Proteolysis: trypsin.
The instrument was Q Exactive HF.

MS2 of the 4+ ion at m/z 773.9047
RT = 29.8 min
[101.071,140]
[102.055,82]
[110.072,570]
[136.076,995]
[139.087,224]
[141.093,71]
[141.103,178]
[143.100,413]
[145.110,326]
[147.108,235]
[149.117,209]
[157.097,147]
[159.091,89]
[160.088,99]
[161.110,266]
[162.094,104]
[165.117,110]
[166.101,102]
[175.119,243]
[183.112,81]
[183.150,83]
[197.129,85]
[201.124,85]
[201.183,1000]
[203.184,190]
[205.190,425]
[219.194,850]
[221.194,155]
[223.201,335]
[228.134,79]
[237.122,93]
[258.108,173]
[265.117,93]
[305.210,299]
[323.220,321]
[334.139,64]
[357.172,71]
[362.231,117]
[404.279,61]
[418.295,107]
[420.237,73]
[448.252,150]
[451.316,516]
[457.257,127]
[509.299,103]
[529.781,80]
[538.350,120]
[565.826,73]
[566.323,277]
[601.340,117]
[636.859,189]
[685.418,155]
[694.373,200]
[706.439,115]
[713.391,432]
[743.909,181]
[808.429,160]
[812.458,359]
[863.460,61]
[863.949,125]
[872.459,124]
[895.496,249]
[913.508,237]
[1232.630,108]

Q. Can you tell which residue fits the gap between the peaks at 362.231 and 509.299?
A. The match is phenylalanine (F): gap 147.068, residue mass 147.068.

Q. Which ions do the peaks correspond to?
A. 451.316 is y1 +K(+304.21), 565.826 is y7++, 601.340 is y8++ +A, 636.859 is y9++ +A, 694.373 is y10++ +D, 743.909 is y11++ +V, 808.429 is y12++ +E, 872.459 is y13++ +Q, 362.231 is b1 +(+304.21)-G, 509.299 is b2 +F, 566.323 is b3 +G, 713.391 is b4 +F, 812.458 is b5 +V, 913.508 is b6 +T, 863.460 is y13-H2O++, 863.949 is y13-NH3++, 895.496 is b6-H2O, 1232.630 is b9-H2O, 258.108 is internal DAA, 101.071 is imm Q, 102.055 is imm E, 110.072 is imm H, 136.076 is imm Y, 305.210 is whole tag

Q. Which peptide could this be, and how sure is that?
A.
1. (+304.21)-GFGFVTYSSVQEVDAAMASRPHK(+304.21): 0.99

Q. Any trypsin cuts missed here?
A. It has none.

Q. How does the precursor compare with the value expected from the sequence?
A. The expected m/z is 773.9075, making the error -3.7 ppm.